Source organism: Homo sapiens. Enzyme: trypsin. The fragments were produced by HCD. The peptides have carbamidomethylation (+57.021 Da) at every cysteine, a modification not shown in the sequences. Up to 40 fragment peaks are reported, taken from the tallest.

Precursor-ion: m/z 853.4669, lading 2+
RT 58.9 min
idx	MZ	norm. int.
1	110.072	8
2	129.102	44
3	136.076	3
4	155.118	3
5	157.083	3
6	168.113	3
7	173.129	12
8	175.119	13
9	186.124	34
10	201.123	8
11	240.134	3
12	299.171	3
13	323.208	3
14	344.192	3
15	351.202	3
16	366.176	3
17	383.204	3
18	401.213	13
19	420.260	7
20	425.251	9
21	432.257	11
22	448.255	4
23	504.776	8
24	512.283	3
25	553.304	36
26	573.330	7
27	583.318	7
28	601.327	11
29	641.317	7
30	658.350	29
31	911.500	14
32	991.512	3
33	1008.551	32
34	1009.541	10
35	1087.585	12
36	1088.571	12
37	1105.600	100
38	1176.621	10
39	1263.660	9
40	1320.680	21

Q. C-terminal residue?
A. Arginine (R)

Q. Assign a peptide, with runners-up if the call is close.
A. SLGKGSAPPGPVPEGSIR [99%]

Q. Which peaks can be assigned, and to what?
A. y(11) at 1105.600, y(11)++ at 553.304, int(GK) at 186.124, y(10) at 1008.551, y(6) at 658.350, y(14) at 1320.680, y(9) at 911.500, y(1) at 175.119, a(2) at 173.129, y(11)-NH3 at 1088.571, y(11)-H2O at 1087.585, b(7) at 601.327, y(4) at 432.257, y(12) at 1176.621, y(13) at 1263.660, b(5)-H2O at 425.251, y(10)++ at 504.776, b(2) at 201.123, b(7)-H2O at 583.318, b(13)++ at 573.330, y(6)-NH3 at 641.317, int(PPGPV) at 448.255, y(10)-NH3 at 991.512, int(KGSA) at 344.192, b(3)-H2O at 240.134, b(6)-H2O at 512.283, int(PGPV) at 351.202

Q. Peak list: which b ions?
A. b2, b7 and b13.

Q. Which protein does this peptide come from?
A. Glutathione S-transferase omega-1 (GSTO1, P78417), residues 8 to 25.

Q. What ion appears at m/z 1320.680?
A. The signal at m/z 1320.680 is annotated y(14): the last 14 residues (GSAPPGPVPEGSIR), charge 1+.